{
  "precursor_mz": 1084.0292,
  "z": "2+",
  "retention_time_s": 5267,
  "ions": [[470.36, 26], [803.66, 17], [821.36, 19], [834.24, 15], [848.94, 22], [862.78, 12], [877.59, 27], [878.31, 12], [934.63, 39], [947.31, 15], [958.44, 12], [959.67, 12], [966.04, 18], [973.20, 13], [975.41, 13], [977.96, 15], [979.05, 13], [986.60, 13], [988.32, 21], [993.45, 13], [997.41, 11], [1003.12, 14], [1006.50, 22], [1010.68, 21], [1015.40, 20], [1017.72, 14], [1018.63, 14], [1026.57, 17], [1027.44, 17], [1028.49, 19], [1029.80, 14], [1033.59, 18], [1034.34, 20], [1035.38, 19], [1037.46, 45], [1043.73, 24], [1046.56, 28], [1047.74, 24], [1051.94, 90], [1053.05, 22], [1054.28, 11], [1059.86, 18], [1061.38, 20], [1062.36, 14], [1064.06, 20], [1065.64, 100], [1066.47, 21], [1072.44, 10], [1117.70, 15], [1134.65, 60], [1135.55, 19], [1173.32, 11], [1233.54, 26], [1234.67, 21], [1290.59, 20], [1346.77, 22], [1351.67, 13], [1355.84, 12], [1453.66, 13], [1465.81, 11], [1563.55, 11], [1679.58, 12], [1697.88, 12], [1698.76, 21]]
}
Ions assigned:
470.36	y4
877.59	y7 +YDE
1006.50	y8 +E
1134.65	y9 +Q
1233.54	y10 +V
1346.77	y11 +L
821.36	b7
934.63	b8 +L
1033.59	b9 +V
1290.59	b11 +QE
1453.66	b12 +Y
1697.88	b14 +DE
1135.55	y9 iso1
1234.67	y10 iso1
Candidate sequences:
1) NVDM[Dioxidation]LSELVQEYDEPILK - fairly confident
Modifications: dioxidation on M4
Calculated monoisotopic mass: 2166.0402 Da
Error: +1.7 ppm
Explained intensity: 26%
Bonds covered: 7 of 17
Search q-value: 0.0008
Protein match: Nucleosome assembly protein 1-like 4 (NAP1L4, Q99733)
Protein's organism: Homo sapiens
Residues whose order the peaks leave open: N1-E7, D13-E14, P15-K18

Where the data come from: Recorded for this sample: organism: Homo sapiens; material: carotid artery tissue extracellular vesicles. The digest was prepared with trypsin. Spectra were recorded on Orbitrap Fusion Lumos using CID fragmentation. The fragment scans are low resolution (about ±0.5 m/z).